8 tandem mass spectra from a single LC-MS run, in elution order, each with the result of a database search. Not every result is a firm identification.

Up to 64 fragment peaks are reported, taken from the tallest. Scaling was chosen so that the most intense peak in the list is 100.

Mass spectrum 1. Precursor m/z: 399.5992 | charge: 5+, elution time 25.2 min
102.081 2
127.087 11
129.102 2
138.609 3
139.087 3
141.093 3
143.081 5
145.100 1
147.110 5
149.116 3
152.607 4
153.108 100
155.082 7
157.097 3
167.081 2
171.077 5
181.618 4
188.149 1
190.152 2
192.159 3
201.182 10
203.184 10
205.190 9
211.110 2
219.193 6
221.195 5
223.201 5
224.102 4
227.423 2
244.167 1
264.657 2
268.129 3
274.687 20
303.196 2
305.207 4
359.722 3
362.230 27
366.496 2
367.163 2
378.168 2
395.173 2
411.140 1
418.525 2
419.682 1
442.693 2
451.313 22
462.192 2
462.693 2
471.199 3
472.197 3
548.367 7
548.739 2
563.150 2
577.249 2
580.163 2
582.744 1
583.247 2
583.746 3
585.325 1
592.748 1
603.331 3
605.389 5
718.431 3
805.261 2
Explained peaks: -
Match: unidentified

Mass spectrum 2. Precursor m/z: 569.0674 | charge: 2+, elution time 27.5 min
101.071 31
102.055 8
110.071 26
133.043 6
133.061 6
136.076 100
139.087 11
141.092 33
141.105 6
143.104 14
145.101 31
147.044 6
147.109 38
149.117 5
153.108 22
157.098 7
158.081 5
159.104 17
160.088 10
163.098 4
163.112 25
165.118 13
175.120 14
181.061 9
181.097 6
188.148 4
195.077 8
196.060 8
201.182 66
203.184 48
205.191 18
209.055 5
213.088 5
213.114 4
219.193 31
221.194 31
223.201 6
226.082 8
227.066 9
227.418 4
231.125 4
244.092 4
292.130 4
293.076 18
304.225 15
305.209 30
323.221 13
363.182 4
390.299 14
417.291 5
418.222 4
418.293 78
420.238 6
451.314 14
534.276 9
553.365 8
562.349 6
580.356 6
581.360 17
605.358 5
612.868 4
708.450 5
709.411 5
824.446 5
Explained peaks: -
Match: unknown

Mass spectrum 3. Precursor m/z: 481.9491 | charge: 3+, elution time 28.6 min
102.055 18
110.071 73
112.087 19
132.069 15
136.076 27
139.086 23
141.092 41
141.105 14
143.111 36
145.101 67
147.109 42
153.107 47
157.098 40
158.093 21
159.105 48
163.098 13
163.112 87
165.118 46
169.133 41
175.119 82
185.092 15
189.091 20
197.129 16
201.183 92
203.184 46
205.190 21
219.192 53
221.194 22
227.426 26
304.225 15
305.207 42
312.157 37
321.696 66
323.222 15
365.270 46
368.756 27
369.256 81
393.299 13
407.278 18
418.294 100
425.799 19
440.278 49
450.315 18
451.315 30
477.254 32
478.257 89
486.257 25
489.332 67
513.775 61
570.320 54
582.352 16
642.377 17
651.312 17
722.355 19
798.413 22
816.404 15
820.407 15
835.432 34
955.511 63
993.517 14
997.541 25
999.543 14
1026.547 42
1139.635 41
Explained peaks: -
Match: not identified

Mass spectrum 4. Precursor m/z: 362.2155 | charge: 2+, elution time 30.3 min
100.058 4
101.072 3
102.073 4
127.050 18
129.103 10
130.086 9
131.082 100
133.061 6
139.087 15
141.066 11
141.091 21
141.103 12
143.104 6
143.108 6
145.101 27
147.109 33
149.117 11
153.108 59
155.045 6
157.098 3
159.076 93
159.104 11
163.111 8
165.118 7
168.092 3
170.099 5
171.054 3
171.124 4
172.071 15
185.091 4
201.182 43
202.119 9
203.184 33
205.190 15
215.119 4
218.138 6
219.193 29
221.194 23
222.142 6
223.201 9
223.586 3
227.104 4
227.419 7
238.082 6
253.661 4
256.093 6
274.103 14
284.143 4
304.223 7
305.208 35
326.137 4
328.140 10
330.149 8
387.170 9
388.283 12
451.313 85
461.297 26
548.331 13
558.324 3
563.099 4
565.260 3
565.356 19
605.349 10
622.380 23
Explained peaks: -
Match: not identified

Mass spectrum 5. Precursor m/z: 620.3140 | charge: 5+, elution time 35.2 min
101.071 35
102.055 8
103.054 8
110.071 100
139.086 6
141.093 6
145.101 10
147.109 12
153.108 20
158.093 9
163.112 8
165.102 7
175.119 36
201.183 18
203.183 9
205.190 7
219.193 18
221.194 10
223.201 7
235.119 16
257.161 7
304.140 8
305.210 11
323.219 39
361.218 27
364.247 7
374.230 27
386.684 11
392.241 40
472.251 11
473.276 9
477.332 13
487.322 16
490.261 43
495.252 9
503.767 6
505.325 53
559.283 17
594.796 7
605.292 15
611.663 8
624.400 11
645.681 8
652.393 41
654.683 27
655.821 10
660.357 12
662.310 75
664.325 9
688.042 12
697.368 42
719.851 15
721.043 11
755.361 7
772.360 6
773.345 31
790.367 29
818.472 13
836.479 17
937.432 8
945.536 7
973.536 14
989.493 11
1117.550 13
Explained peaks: -
Match: not identified

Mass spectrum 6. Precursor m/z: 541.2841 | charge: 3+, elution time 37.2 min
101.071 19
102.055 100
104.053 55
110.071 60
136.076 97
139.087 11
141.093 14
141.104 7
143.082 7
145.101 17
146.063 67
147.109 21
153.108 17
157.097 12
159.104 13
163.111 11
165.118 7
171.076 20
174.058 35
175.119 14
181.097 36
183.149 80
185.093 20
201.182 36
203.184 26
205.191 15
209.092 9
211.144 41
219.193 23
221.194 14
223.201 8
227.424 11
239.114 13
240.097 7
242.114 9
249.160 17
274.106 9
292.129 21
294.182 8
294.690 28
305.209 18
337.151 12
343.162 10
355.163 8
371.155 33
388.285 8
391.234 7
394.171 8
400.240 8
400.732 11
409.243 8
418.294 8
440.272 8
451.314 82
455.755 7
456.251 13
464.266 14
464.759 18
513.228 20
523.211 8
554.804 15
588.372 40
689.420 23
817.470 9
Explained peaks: -
Match: unknown

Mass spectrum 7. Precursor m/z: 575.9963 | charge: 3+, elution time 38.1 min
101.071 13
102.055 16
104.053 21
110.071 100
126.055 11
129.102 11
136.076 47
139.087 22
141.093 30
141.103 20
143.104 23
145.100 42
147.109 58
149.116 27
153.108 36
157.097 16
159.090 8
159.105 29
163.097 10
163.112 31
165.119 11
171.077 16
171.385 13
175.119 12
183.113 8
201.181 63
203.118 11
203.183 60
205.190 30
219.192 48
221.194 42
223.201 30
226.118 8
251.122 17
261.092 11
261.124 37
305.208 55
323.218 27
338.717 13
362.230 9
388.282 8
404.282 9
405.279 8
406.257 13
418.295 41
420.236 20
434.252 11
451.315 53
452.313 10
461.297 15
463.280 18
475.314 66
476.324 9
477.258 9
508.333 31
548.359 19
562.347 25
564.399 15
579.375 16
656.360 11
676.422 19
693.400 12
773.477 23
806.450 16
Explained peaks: imm(E) (102.055); imm(M) (104.053); b2 (261.124); tag ion (305.208); y4++ (338.717); y1 (451.315); b5++ (477.258); y2 (508.333); y3-NH3 (562.347); y3 (579.375); y4 (676.422); y5 (773.477)
Match: [Acetyl]-AFMEK[iTRAQ8plex]PPAGK[iTRAQ8plex]
Confidence: 0.75

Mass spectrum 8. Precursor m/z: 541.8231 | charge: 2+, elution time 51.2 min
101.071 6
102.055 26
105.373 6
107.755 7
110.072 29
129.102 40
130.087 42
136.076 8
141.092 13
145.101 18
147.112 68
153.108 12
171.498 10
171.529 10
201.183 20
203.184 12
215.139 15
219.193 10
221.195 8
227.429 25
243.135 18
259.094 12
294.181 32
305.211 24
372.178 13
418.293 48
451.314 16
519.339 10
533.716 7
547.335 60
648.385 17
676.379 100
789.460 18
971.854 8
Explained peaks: -
Match: unidentified

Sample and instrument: The sample was prepared from Capra hircus. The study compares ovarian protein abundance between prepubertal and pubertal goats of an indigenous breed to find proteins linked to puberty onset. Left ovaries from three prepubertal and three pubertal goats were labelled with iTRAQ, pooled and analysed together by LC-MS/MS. Sample details: strain: Anhui white goat; material: ovary; itraq mix: prepubertal and pubertal ovaries. Cleavage enzyme: trypsin. The mass spectrometer used for acquisition was Q Exactive HF.